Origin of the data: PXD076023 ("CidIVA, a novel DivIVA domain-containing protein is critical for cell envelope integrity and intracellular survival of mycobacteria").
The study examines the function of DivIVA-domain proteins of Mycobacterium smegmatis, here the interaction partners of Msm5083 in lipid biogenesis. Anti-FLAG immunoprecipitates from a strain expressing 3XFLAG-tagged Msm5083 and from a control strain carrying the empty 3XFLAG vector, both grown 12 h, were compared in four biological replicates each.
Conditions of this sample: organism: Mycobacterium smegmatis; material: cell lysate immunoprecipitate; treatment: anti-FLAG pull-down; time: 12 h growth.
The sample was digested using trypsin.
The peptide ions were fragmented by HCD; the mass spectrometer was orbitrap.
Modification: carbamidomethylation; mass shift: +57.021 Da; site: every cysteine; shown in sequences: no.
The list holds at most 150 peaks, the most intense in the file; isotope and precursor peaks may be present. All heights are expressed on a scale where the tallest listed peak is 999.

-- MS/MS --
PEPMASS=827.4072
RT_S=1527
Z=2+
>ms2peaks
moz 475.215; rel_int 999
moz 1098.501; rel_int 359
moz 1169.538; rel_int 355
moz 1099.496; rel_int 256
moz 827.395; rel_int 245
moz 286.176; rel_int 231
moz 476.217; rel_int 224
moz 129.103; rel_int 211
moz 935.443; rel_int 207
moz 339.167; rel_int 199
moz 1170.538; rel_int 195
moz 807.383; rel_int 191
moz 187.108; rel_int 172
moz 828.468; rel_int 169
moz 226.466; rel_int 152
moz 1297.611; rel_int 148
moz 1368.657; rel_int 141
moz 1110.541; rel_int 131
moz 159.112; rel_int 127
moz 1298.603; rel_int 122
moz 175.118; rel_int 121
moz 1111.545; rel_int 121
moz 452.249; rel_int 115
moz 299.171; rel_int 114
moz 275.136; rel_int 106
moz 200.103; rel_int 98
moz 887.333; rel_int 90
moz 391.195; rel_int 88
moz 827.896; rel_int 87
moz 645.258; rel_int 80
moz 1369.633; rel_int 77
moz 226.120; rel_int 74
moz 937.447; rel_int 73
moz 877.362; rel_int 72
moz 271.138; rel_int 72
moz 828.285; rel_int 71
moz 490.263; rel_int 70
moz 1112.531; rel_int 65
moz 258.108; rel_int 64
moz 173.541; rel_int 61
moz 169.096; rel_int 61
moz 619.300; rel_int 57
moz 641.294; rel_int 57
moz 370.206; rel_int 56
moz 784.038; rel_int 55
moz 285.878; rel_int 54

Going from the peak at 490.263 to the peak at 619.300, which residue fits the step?
The gap is 129.037, which matches glutamate (E), residue mass 129.043.

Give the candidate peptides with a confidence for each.
SVVAQAYQSTEVSER (confidence 99%)

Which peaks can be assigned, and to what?
* 175.118 = y1
* 391.195 = y3
* 490.263 = y4
* 619.300 = y5
* 807.383 = y7
* 935.443 = y8
* 1098.501 = y9
* 1169.538 = y10
* 1297.611 = y11
* 1368.657 = y12
* 187.108 = b2
* 286.176 = b3
* 169.096 = b2-H2O
* 159.112 = a2
* 200.103 = int AQ
* 271.138 = int AQA
* 299.171 = int VAQ
* 370.206 = int VAQA
* 1099.496 = y9 M+1
* 1170.538 = y10 M+1

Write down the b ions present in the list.
b2 and b3.

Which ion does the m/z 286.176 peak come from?
Identity of m/z 286.176: b3 - the first 3 residues (SVV), charge 1+.

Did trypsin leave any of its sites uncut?
Missed sites: 0.